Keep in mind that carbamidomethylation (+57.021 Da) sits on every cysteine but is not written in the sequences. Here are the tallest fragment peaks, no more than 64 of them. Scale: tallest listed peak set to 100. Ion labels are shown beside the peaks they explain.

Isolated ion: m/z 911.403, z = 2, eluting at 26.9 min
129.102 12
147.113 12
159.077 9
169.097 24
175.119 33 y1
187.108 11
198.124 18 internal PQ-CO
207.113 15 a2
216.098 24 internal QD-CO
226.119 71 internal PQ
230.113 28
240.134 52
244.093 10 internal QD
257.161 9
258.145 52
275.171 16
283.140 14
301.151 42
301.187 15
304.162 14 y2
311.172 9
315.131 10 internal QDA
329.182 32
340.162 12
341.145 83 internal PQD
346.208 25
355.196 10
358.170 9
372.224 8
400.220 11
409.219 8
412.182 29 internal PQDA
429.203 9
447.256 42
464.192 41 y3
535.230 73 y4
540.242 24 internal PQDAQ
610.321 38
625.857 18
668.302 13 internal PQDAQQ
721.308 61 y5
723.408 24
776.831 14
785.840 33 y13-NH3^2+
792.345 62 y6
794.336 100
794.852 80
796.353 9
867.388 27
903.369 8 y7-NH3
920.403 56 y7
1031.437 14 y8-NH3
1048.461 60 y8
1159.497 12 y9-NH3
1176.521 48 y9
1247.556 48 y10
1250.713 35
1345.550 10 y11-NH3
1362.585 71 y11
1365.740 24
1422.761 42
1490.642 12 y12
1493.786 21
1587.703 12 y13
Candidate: FSPQDAQQQAWACER
Confidence: confident
Mods: only the fixed ones
Formula: C77H112N24O26S
Calculated mass: 1820.7900 Da
Backbone bonds with an ion: 13 of 14

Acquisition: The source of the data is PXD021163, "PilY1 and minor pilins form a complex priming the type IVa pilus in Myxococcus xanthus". The specimen is from Myxococcus xanthus DK 1622. Sample conditions: strain: DK1622 derivative. Peptides were generated by digestion with trypsin. Instrument | Q Exactive.